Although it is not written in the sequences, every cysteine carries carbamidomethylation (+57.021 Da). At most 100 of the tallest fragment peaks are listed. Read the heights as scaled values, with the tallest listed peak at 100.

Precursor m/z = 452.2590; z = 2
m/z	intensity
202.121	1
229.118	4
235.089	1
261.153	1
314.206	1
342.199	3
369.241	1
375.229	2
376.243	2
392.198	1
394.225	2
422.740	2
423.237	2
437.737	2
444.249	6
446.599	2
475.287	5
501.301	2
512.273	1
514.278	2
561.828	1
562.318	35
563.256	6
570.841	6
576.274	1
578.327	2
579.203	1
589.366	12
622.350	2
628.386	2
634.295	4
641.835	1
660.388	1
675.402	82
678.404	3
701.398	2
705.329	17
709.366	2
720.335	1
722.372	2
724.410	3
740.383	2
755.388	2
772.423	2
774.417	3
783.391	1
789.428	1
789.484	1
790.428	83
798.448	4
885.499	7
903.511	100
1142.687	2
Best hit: LDLSK[+86.0368]NK
Probability correct: 0.90
Other candidates: -
Theoretical neutral mass: 902.5073 Da
Matched intensity: 72%
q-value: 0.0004
Fragment ions:
mz,ion
229.118,b2
261.153,y2
314.206,a3
342.199,b3
475.287,y3
562.318,y4
675.402,y5
740.383,b6-NH3
772.423,y6-H2O
790.428,y6
903.511,parent

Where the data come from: Derived from Mus musculus. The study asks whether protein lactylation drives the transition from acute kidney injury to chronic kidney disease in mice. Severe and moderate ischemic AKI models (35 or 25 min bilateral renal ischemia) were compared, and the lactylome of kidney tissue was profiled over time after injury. Experimental condition: material: kidney. Proteins were cut into peptides with trypsin. Instrument of acquisition: timsTOF Pro. The software merged each recognised isotope cluster into one peak at charge 1.